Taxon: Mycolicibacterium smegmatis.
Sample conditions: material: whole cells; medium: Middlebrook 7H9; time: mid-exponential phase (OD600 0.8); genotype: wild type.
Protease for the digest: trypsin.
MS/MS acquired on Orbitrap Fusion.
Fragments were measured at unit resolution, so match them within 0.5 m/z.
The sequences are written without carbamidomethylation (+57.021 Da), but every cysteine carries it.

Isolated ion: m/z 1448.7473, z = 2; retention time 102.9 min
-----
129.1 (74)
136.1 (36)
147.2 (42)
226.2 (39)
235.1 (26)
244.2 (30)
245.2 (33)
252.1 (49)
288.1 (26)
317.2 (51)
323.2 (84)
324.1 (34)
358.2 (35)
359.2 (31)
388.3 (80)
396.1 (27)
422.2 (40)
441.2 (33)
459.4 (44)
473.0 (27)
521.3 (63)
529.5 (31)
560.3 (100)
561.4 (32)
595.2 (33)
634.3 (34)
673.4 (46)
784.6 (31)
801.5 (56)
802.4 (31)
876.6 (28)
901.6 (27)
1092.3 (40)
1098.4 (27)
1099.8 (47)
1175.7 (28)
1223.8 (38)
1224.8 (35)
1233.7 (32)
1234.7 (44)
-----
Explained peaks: y1-H2O+ at 129.1; imm. Y at 136.1; y1+ at 147.2; y3+ at 317.2; y4+ at 388.3; y5-H2O+ at 441.2; y5+ at 459.4; y6+ at 560.3; y6+ isotope at 561.4; b6+ at 595.2; b7-H2O+ at 634.3; y7+ at 673.4; y8+ at 801.5; y8+ isotope at 802.4; y11+ at 1175.7
Peptide: AAMGYTGSATIEQLQQAQFVQITAAGLK
Conf.: probable, 90%
Competing matches: n/a
Elemental formula: C127H206N34O41S; Calculated monoisotopic mass: 2895.4800 Da; Matched intensity: 44%; Cleavages seen: 9 of 27; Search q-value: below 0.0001; Source protein: Inosine-5'-monophosphate dehydrogenase (guaB, I7G4D6)